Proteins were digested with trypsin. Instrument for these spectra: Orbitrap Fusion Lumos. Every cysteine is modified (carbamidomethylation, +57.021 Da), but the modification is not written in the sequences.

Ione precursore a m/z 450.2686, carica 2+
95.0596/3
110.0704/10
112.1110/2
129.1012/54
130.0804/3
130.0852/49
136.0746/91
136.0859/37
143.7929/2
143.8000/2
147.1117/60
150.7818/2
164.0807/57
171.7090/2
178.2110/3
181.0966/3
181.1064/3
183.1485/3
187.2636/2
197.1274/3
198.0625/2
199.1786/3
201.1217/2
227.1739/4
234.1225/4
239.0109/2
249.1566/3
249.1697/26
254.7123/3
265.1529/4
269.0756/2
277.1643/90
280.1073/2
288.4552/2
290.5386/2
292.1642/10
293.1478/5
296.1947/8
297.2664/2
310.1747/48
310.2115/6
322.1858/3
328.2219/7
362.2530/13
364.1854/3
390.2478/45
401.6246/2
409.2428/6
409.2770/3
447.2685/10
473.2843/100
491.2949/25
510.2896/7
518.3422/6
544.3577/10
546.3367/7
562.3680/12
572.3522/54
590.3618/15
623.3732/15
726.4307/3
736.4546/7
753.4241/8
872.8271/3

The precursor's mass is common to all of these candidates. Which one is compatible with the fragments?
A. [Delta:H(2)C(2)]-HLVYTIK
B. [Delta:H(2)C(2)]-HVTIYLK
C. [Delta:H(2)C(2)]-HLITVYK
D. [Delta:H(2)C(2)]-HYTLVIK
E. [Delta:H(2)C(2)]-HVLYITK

Which one? C, [Delta:H(2)C(2)]-HLITVYK. Matched b and y ions: 6 for A, 4 for B, 12 for C, 4 for D and 4 for E.

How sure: very likely
Interpreted peaks: 110.0704 (imm(H)), 129.1012 (y1-H2O), 130.0852 (y1-NH3), 136.0746 (imm(Y)), 136.0859 (a1), 147.1117 (y1), 164.0807 (b1), 199.1786 (internal LI-CO), 201.1217 (internal TV), 227.1739 (internal LI), 249.1697 (a2), 277.1643 (b2), 292.1642 (y2-H2O), 293.1478 (y2-NH3), 310.1747 (y2), 310.2115 (internal LIT-H2O), 328.2219 (internal LIT), 362.2530 (a3), 364.1854 (internal TVY), 390.2478 (b3), 409.2428 (y3), 473.2843 (b4-H2O), 491.2949 (b4), 510.2896 (y4), 562.3680 (a5), 572.3522 (b5-H2O), 590.3618 (b5), 623.3732 (y5), 736.4546 (y6), 753.4241 (b6)